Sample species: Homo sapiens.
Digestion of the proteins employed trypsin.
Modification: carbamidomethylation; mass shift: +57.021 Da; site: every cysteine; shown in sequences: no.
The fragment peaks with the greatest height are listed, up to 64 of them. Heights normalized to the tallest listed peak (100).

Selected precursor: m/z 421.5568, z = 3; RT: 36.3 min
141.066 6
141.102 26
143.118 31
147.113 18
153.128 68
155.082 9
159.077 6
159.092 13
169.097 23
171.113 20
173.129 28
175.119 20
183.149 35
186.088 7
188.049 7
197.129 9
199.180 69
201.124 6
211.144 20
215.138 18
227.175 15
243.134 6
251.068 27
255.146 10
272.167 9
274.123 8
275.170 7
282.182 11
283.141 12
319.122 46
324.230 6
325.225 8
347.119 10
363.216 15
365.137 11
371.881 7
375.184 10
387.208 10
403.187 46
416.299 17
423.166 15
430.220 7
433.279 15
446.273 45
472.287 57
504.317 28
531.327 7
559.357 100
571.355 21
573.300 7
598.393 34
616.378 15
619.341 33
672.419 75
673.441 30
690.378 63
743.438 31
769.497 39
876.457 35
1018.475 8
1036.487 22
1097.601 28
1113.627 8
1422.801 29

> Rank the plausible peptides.
- LLCWADAGTKK - 99%

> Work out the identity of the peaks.
y1 147.113, W immonium 159.092, a2 199.180, b2 227.175, b3 387.208, y8-17^2 430.220, y4 433.279, y5 504.317, y6 619.341, y7 690.378, y8 876.457, y9-18 1018.475, y9 1036.487
Probably mixed in: APIIAVTR (2+), giving b2 169.097, y1 175.119, b3 282.182, y4 446.273, y5 559.357, y7 769.497